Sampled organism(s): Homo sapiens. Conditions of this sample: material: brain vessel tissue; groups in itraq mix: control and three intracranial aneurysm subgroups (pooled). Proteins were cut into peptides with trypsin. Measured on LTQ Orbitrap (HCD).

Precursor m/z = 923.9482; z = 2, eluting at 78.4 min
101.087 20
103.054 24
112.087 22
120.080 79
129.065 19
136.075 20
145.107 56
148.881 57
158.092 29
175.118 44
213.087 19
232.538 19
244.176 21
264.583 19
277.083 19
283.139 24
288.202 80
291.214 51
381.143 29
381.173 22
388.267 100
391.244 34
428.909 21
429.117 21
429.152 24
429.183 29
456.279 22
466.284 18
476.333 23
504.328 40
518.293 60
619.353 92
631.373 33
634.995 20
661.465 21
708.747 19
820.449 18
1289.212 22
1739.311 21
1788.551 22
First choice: [iTRAQ4plex]-VFLDC[Carbamidomethyl]C[Carbamidomethyl]NYITELR, 0.99
PTMs: an iTRAQ 4-plex tag on the N-terminus, carbamidomethylation on C5 and carbamidomethylation on C6
Elemental formula: C78[13C]3H127N20[15N]O24S2
Monoisotopic mass: 1845.8875 Da
Mass error: -3.1 ppm
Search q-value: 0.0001
Organism: Homo sapiens
Order not fixed by the main ion series: C5-Y8, T10-E11
Peak labels: y1 (175.12); y2 (288.20); y4 (518.29); y5 (631.37); b1 (244.18); b2 (391.24); b3 (504.33); b4 (619.35); y1-NH3 (158.09); a3 (476.33); immonium R-NH3 (112.09); immonium F (120.08); immonium Y (136.08); whole tag (145.11)